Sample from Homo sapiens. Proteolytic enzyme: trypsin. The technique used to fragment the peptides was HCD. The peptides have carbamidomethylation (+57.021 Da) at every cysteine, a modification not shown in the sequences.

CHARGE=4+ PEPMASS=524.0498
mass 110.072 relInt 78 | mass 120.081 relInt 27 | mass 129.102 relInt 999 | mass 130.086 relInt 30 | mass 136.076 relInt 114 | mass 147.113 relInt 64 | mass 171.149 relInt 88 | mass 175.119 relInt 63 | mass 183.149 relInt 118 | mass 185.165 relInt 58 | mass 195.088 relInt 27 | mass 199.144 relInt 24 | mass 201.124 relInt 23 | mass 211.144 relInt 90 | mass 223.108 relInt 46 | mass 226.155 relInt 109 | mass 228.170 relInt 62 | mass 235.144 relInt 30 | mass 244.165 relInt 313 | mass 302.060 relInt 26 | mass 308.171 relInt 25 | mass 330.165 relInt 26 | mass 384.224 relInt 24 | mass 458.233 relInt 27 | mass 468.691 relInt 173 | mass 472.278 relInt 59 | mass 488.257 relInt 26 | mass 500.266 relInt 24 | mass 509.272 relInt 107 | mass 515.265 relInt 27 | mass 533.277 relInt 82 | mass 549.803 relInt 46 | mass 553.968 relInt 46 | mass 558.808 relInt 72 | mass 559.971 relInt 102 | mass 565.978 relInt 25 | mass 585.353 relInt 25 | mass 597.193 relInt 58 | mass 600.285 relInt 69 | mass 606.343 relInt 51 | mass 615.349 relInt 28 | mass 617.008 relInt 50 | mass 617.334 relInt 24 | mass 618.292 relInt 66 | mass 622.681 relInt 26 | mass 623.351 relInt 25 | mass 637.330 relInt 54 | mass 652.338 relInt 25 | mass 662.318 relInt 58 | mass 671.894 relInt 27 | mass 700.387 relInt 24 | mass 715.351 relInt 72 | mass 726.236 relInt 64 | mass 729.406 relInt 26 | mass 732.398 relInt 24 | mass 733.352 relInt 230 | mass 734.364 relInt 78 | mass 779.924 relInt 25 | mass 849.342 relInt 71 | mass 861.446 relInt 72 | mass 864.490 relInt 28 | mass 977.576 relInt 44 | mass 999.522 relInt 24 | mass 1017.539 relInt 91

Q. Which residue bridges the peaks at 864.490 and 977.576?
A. Peak-to-peak difference 113.086; matches leucine or isoleucine (L/I), residue mass 113.084.

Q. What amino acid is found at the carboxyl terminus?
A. That is lysine (K).

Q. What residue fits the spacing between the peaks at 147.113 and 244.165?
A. The match is proline (P): gap 97.052, residue mass 97.053.

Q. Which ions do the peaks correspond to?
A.
| m/z | ion |
|---|---|
| 129.102 | y1-H2O |
| 244.165 | y2 |
| 733.352 | y7 |
| 226.155 | y2-H2O |
| 509.272 | y10 2+ |
| 1017.539 | y10 |
| 211.144 | b2-NH3 |
| 533.277 | y5 |
| 110.072 | immonium H |
| 558.808 | y11 2+ |
| 715.351 | y7-H2O |
| 861.446 | y8 |
| 147.113 | y1 |
| 228.170 | b2 |
| 662.318 | y6 |
| 606.343 | y12-H2O 2+ |
| 549.803 | y11-H2O 2+ |
| 977.576 | b9 |
| 130.086 | y1-NH3 |
| 615.349 | y12 2+ |
| 864.490 | b8 |
| 515.265 | y5-H2O |
| 671.894 | y13 2+ |
| 622.681 | y18 3+ |
| 729.406 | y14 2+ |
| 330.165 | internal TDI |
| 779.924 | y15 2+ |
| 308.171 | internal LGH |
| 565.978 | y16 3+ |
| 500.266 | y10-H2O 2+ |
| 999.522 | y10-H2O |
| 617.334 | b18 3+ |
| 384.224 | y4-H2O |

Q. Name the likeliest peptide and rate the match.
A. {"VKLGHTDILVGVKAEMGTPK": 0.99}